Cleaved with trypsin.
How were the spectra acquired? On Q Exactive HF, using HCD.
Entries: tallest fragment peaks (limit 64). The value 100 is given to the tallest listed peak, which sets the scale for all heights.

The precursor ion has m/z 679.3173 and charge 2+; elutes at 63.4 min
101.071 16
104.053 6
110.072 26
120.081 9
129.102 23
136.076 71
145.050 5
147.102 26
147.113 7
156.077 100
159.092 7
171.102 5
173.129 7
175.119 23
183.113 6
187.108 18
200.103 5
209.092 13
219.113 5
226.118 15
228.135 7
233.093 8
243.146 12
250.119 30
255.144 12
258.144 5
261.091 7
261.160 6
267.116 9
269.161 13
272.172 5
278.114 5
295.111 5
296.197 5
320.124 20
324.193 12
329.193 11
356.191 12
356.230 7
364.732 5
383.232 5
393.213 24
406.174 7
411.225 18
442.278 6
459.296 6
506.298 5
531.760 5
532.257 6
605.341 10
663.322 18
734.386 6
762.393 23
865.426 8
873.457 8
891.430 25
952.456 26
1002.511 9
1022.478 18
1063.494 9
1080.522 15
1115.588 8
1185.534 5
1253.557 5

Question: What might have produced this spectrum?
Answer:
* NYQSMEYLGPR (prob. 99%)

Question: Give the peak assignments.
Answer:
| m/z | ion |
|---|---|
| 101.071 | immonium Q |
| 104.053 | immonium M |
| 136.076 | immonium Y |
| 175.119 | y1 |
| 250.119 | a2 |
| 255.144 | y2-NH3 |
| 261.091 | b2-NH3 |
| 272.172 | y2 |
| 278.114 | b2 |
| 329.193 | y3 |
| 406.174 | b3 |
| 442.278 | y4 |
| 531.760 | y9-H2O²⁺ |
| 532.257 | y9-H2O²⁺ 13C |
| 605.341 | y5 |
| 734.386 | y6 |
| 865.426 | y7 |
| 952.456 | y8 |
| 1063.494 | y9-NH3 |
| 1080.522 | y9 |

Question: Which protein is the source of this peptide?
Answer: ABC transporter domain-containing protein (CHLRE_01g007000v5, A0A2K3E549), residues 407 to 417.

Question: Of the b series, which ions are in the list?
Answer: b2 and b3.

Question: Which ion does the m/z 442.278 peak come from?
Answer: What appears at m/z 442.278 is y4, namely the last 4 residues (LGPR), charge 1+.